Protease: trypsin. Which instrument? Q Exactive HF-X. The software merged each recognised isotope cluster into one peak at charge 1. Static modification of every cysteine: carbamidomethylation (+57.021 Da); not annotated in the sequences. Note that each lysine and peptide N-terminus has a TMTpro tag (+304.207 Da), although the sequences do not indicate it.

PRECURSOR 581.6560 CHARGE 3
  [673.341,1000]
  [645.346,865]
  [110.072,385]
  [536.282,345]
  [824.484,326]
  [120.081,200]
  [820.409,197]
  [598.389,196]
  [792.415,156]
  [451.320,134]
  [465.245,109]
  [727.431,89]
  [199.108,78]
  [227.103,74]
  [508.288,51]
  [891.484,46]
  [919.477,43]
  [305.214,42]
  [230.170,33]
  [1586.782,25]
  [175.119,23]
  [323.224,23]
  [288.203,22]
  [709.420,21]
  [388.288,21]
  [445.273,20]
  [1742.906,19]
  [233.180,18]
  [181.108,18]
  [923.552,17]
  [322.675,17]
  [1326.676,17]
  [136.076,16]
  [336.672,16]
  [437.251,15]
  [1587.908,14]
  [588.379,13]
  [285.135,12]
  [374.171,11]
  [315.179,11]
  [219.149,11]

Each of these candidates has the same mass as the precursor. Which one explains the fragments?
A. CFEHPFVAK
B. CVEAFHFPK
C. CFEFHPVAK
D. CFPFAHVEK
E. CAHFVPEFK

E (CAHFVPEFK). A count of matched b and y ions gives 2 for A, 2 for B, 2 for C, 2 for D and 10 for E.

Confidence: very strong
Assigned peaks: [(110.07, "imm. H"), (120.08, "imm. F"), (199.11, "internal-PE-CO"), (227.10, "internal-PE"), (285.14, "internal-HF"), (305.21, "intact tag"), (374.17, "internal-PEF"), (437.25, "a1"), (451.32, "y1"), (465.25, "b1"), (508.29, "a2"), (536.28, "b2"), (598.39, "y2"), (645.35, "a3"), (673.34, "b3"), (709.42, "y3-H2O"), (727.43, "y3"), (792.42, "a4"), (820.41, "b4"), (824.48, "y4"), (891.48, "a5"), (919.48, "b5"), (923.55, "y5")]